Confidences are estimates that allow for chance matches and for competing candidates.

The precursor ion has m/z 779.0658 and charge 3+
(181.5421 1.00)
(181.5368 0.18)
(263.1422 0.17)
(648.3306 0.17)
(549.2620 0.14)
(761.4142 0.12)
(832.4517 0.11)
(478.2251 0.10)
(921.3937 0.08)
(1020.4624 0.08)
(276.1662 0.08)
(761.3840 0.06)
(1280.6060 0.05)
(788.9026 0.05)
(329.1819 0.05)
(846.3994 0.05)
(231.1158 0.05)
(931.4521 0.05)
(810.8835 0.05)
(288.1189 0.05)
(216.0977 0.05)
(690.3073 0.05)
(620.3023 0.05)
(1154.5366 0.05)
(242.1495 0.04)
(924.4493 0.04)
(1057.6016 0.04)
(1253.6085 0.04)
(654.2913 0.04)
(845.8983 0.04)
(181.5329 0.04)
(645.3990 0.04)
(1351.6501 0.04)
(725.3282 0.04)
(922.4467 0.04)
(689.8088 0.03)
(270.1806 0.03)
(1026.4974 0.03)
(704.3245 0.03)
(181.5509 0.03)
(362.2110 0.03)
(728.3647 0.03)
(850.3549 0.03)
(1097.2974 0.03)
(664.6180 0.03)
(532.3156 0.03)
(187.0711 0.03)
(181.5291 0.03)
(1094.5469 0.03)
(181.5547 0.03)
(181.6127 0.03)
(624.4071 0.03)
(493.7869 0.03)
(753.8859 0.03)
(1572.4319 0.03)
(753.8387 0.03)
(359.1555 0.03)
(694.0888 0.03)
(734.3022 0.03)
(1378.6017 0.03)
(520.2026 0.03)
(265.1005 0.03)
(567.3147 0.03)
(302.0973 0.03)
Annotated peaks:
y2: 263.14
y3: 362.21
y5: 532.32
y6: 645.40
b2: 216.10
b3: 329.18
b5: 620.30
b7: 850.35
b8: 921.39
b9: 1020.46
b13: 1378.60
Putative peptide: TNLYQDDAVTGEAAGLALGLVML (prob. 99%)
Chemical formula: C102H167N25O35S
Theoretical neutral mass: 2334.1777 Da
Precursor error: -0.9 ppm
Intensity explained: 15%
Backbone bonds with an ion: 11 of 22
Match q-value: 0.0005
Observed mass: 2334.176 Da
Order not fixed by the main ion series: T1-N2, Y4-Q5, T10-A13, A14-A17, G19-L20, M22-L23

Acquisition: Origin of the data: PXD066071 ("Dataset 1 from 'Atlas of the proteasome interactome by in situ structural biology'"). The sample was sourced from Homo sapiens. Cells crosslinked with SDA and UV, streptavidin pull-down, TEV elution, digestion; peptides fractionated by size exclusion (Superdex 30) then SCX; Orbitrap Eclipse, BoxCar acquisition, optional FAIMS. Recorded for this sample: treatment: in situ SDA crosslinking with UV; fraction: SEC fraction 5. Proteins were proteolysed with trypsin. Acquisition instrument: Orbitrap Eclipse.